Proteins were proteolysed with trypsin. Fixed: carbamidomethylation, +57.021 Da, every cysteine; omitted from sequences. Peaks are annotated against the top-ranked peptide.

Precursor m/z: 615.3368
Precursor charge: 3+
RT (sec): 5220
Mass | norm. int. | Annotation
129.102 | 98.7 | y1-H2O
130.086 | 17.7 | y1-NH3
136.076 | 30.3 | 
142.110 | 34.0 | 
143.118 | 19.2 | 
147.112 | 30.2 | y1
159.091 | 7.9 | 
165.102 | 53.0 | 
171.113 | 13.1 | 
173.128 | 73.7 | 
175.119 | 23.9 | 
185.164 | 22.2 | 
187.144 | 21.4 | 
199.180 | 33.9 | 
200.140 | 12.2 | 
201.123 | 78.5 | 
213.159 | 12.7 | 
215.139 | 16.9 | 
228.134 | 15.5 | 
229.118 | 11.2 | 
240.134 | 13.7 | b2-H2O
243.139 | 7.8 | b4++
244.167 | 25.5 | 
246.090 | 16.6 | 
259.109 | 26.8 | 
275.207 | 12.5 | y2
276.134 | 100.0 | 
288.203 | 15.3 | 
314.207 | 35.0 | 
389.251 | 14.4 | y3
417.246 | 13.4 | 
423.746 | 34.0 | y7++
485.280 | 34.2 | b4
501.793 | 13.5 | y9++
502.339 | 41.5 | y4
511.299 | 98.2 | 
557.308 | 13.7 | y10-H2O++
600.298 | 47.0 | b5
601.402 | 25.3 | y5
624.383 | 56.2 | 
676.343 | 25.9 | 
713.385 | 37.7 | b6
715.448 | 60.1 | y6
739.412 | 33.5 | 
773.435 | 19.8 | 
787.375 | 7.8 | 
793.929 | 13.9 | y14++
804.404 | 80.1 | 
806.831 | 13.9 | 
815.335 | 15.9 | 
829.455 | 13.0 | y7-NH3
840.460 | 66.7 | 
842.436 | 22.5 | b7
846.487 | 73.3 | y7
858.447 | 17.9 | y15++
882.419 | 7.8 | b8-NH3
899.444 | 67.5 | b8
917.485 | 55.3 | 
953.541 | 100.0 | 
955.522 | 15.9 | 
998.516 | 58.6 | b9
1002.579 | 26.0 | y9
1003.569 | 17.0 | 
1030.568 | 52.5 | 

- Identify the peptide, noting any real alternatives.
  KENLDIEGVMNVLNKK
How sure: 99%
Could also be: none
Probably co-isolated: FQLTDIPAAPR/2 at m/z 614.84, with y1 175.119, b2 276.134, y5 511.299, y6 624.383, y7 739.412, y8 840.460, y9 953.541